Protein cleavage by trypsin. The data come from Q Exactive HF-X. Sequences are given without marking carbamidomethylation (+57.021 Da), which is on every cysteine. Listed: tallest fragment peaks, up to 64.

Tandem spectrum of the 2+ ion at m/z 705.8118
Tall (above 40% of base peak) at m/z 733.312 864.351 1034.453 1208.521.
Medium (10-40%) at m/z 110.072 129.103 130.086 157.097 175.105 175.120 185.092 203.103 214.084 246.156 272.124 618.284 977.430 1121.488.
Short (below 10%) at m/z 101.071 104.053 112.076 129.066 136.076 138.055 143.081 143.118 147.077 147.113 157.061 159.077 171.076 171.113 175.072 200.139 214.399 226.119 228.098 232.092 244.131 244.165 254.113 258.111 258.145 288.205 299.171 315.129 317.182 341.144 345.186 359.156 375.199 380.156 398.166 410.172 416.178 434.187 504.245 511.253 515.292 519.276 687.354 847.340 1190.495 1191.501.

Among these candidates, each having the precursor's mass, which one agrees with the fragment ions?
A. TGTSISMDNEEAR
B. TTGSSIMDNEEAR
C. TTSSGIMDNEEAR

Which one? C, TTSSGIMDNEEAR. Per candidate, the matched b and y ions number 8 for A, 11 for B and 13 for C.

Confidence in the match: almost certain, 99%
Assignments: 175.120 y1; 246.156 y2; 375.199 y3; 504.245 y4; 618.284 y5; 733.312 y6; 864.351 y7; 977.430 y8; 1034.453 y9; 1121.488 y10; 1208.521 y11; 203.103 b2; 434.187 b5; 1191.501 y11-NH3; 185.092 b2-H2O; 272.124 b3-H2O; 359.156 b4-H2O; 416.178 b5-H2O; 175.105 a2; 143.118 int. GI-CO; 147.077 int. SS-CO; 157.061 int. SS-H2O; 171.113 int. GI; 175.072 int. SS; 214.084 int. SSG-H2O; 232.092 int. SSG; 258.145 int. SGI; 104.053 immonium M